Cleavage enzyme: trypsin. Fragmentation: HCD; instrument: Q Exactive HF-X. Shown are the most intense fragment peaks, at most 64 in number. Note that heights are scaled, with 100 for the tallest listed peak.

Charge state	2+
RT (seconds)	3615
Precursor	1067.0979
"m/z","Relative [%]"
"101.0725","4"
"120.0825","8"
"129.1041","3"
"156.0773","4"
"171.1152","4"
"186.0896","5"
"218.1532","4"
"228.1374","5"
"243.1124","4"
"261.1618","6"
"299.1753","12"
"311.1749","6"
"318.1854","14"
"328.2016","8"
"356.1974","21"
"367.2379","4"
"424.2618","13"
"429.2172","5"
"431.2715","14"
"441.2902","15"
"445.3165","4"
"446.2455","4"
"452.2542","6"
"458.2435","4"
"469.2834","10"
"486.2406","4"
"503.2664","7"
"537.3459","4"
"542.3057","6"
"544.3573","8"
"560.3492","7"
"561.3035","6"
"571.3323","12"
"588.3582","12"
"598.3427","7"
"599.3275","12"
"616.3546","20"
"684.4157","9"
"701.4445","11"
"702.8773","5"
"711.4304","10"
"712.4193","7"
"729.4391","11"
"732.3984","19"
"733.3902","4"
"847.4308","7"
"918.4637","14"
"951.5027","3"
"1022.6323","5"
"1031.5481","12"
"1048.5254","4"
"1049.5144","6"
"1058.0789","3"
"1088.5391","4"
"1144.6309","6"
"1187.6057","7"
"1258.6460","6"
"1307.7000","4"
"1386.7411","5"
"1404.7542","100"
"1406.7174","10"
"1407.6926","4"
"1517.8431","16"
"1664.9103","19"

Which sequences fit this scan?
IGQGIFLPYLLADGDDKVAK
Reliability: almost certain

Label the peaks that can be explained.
218.1532 = y2 +AK, 445.3165 = y4 +KV, 560.3492 = y5 +D, 732.3984 = y7 +GD, 847.4308 = y8 +D, 918.4637 = y9 +A, 1031.5481 = y10 +L, 1144.6309 = y11 +L, 1307.7000 = y12 +Y, 1404.7542 = y13 +P, 702.8773 = y13^2+, 1517.8431 = y14 +L, 1664.9103 = y15 +F, 171.1152 = b2 +IG, 299.1753 = b3 +Q, 356.1974 = b4 +G, 469.2834 = b5 +I, 616.3546 = b6 +F, 729.4391 = b7 +L, 129.1041 = y1-18, 1386.7411 = y13-18, 452.2542 = b5-17, 598.3427 = b6-18, 599.3275 = b6-17, 711.4304 = b7-18, 712.4193 = b7-17, 328.2016 = a4, 441.2902 = a5, 588.3582 = a6, 701.4445 = a7, 186.0896 = int(GQ), 243.1124 = int(GQG), 261.1618 = int(IF), 318.1854 = int(GIF), 431.2715 = int(GIFL), 446.2455 = int(QGIF), 101.0725 = immonium Q, 120.0825 = immonium F

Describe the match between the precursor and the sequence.
We calculate m/z 1067.0832, so the error is +13.8 ppm.